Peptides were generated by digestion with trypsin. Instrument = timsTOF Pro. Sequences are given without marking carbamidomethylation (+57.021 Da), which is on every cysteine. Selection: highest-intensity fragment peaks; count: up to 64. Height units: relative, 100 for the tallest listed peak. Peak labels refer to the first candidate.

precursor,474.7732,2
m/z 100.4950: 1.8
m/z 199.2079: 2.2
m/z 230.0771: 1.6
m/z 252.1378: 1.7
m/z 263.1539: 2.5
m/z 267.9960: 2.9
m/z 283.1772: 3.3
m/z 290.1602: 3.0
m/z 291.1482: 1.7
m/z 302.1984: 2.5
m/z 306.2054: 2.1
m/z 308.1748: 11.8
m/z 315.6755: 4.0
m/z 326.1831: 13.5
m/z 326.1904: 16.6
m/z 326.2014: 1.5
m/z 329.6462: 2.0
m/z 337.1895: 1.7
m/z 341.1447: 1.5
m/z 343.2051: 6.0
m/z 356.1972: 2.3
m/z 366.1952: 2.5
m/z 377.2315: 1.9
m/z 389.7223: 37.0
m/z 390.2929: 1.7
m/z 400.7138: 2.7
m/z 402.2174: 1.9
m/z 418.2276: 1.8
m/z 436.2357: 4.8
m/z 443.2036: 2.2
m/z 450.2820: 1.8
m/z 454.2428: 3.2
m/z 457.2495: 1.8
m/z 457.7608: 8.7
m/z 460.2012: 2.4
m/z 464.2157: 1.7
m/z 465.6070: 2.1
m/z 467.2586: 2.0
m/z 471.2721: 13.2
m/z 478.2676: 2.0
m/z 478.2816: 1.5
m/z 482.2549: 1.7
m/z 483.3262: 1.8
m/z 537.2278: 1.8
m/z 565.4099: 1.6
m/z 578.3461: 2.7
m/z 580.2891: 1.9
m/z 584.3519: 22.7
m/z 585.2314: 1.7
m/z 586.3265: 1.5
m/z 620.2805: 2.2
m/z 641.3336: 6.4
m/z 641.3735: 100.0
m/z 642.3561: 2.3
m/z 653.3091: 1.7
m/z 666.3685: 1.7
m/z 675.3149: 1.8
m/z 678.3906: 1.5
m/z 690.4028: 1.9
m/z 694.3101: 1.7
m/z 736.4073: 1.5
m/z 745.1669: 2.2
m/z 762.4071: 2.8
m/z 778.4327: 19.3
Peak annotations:
343.21 y3 +PAR
471.27 y4 +Q
584.35 y5 +L
641.37 y6 +G
778.43 y7 +H
389.72 y7++
308.17 b3 +GIH
478.28 b5 +GL
326.18 y3-NH3
454.24 y4-NH3
290.16 b3-H2O
450.28 a5
436.24 HGLQ internal
Match: GIHGLQPAR - 0.99
Chemical formula: C41H69N15O11; Share of listed intensity explained: 65%; Backbone bonds with an ion: 5 of 8